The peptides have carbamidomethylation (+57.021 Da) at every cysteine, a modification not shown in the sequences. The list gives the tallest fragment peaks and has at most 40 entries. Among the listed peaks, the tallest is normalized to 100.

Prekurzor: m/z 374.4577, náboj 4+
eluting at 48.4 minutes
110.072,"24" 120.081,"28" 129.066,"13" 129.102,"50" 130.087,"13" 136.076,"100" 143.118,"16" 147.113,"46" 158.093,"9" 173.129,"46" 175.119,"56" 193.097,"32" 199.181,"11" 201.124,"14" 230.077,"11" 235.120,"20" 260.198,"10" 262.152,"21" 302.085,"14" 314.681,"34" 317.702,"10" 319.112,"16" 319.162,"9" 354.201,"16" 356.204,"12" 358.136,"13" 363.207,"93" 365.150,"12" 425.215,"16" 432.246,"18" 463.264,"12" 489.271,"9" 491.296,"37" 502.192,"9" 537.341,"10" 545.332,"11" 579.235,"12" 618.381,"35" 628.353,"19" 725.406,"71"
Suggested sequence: GAVDGGLSIPHSTKR (highly likely)
Calculated mass: 1493.7950 Da; Precursor error: +4.4 ppm; Matched intensity: 39%; Bonds covered: 6 of 14; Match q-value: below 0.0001; Source protein: Large ribosomal subunit protein uL18 (RPL5, P46777); Protein positions: 165-179; Species: Homo sapiens; Precursor neutral mass: 1493.802 Da; Residues the ladder does not order: G1-A2, V3-L7, S8-I9, S12-K14
Interpreted peaks: {"y6^2": 363.207, "y6": 725.406, "y1": 175.119, "y4": 491.296, "y5^2": 314.681, "imm(H)": 110.072, "y5": 628.353, "y6-H2O^2": 354.201, "b2": 129.066, "y8^2": 463.264, "int DGG": 230.077, "y1-NH3": 158.093}

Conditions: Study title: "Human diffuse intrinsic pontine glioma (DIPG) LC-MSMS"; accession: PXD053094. The sample originates from Homo sapiens. Sample details: material: anti-Flag immunoprecipitate from whole-cell lysate; extract: Flag affinity pull-down, SDS-PAGE gel bands. Digestion: trypsin. Peptides were fragmented with HCD and the spectra were recorded on Q Exactive HF.